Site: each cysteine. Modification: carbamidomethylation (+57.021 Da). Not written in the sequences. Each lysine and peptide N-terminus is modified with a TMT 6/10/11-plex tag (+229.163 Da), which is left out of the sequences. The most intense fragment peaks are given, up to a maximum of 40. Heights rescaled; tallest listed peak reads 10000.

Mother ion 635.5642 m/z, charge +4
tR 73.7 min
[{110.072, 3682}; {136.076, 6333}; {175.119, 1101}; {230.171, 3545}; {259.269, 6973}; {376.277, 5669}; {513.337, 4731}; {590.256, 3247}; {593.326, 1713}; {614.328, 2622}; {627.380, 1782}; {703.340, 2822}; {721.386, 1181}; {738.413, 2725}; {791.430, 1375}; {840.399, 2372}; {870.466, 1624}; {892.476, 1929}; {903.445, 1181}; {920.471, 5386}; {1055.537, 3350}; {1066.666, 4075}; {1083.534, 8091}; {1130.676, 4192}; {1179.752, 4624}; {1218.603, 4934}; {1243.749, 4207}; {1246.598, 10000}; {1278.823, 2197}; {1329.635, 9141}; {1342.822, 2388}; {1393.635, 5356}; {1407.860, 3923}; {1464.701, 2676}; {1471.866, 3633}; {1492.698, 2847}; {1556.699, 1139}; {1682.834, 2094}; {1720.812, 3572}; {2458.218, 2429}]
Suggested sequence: RFEEEYYM[Oxidation]YLDQNHK (99%)
Modifications: oxidation on M8
Formula: C109[13C]8H169N25[15N]2O34S
Precursor mass error: +0.9 ppm
Bond coverage: 10 of 14
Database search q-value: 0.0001
Source protein: ATP synthase subunit alpha (atpA, P37808)
Residues: 455-469
Measured neutral mass: 2538.228 Da
Residues whose order the peaks leave open: R1-E4, D11-Q12
Peaks accounted for: 376.277 y(1), 513.337 y(2), 627.380 y(3), 870.466 y(5), 791.430 b(4), 920.471 b(5), 1083.534 b(6), 1246.598 b(7), 1393.635 b(8), 1556.699 b(9), 738.413 y(4)-NH3, 903.445 b(5)-NH3, 1329.635 b(8)-CH4SO, 1492.698 b(9)-CH4SO, 1720.812 b(11)-CH4SO, 892.476 a(5), 1055.537 a(6), 1218.603 a(7), 110.072 imm H, 136.076 imm Y, 230.171 cleaved tag
Looks chimeric with: KM[Oxidation]PAVELVEVEHLGNEDR [z=4] - 175.119 y(1), 590.256 y(5), 703.340 y(6), 840.399 y(7), 1130.676 b(6), 1243.749 b(7), 1342.822 b(8), 1471.866 b(9)

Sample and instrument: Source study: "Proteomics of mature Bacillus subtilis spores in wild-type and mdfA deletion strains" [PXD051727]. The sample derives from Bacillus subtilis PY79. Sample details: strain: PY79; material: mature spores; extract: high pH reversed-phase peptide fraction; fraction: 3. Proteins were subjected to digestion with trypsin. Measured on Orbitrap Fusion.